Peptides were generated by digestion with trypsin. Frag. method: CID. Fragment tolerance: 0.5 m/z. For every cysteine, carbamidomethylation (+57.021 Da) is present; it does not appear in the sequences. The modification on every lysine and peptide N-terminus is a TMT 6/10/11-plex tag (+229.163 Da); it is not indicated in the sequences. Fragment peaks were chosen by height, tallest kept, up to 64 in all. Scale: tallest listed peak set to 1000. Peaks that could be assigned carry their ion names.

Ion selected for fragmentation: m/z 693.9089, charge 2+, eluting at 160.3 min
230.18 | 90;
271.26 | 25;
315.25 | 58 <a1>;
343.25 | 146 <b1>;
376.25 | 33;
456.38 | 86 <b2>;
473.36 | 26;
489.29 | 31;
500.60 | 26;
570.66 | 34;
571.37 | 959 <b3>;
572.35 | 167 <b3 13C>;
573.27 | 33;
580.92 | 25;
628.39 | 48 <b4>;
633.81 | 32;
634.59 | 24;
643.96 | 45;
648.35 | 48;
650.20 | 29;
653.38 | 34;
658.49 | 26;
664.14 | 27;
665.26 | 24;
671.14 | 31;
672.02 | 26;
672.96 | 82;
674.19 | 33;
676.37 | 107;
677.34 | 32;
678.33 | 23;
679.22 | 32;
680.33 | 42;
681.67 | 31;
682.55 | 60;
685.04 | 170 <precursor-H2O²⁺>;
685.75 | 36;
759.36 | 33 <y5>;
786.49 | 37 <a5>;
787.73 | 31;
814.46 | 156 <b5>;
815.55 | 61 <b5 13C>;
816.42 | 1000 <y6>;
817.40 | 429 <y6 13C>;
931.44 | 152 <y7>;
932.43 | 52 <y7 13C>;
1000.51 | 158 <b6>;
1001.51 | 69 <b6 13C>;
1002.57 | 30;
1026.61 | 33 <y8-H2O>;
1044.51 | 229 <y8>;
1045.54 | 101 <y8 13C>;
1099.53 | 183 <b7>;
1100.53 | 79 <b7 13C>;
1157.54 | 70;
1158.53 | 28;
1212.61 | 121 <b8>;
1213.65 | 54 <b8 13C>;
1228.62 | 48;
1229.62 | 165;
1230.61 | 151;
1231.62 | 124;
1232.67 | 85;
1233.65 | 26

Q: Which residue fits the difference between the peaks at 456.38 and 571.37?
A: The match is aspartate (D): gap 114.99, residue mass 115.03.

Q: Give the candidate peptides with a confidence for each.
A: LLDGWWVIR, probability 99%

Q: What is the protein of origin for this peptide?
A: Putative neutrophil cytosol factor 1B (NCF1B, A6NI72), residues 260 to 268 (shared; other genes: 2).